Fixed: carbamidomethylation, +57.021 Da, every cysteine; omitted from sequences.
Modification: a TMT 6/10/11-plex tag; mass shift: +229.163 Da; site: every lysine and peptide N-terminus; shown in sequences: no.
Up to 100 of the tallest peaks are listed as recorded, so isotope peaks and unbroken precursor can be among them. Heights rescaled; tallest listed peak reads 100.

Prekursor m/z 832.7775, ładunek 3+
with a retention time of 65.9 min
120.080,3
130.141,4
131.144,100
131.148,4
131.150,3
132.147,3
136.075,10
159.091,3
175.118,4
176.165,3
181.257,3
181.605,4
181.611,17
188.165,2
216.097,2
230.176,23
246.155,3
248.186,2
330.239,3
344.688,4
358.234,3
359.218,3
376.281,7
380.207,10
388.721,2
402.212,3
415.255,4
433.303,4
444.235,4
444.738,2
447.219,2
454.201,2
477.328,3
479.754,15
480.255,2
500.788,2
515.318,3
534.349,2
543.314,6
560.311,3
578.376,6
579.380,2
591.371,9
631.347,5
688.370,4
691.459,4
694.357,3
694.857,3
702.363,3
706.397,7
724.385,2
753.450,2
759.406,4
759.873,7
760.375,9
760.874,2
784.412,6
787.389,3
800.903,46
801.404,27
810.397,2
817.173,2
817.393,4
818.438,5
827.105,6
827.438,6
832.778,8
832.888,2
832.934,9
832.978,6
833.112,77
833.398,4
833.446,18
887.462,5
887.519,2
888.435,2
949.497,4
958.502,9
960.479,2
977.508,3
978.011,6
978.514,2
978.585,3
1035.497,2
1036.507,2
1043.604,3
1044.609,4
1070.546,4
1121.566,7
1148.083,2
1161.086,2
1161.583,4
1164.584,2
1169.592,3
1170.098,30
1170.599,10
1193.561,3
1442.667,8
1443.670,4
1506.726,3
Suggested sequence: MQAAGAQAYLVNTGWNGTGK
Estimated probability: 99%
Formula: C104[13C]8H176N28[15N]2O32S; Calculated mass: 2495.2997 Da; Bond coverage: 11 of 19; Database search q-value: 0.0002; From protein: Phosphoenolpyruvate carboxykinase (ATP) (pckA, Q8X733); Measured neutral mass: 2495.311 Da
Fragment assignments: 376.281 y1, 433.303 y2, 534.349 y3, 591.371 y4, 560.311 b3, 631.347 b4, 688.370 b5, 759.406 b6, 887.462 b7, 958.502 b8, 1121.566 b9, 827.105 precursor-NH3³⁺, 832.778 precursor³⁺, 136.075 Imm-Y, 159.091 Imm-W, 130.141 reporter, 131.144 reporter, 131.148 reporter, 131.150 reporter, 132.147 reporter+i, 827.438 precursor-NH3³⁺+i

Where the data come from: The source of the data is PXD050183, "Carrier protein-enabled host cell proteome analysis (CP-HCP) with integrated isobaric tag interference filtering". The sample was taken from Escherichia coli. Proteolysis was carried out with trypsin. The instrument in this experiment was Orbitrap Fusion; ions were fragmented by HCD.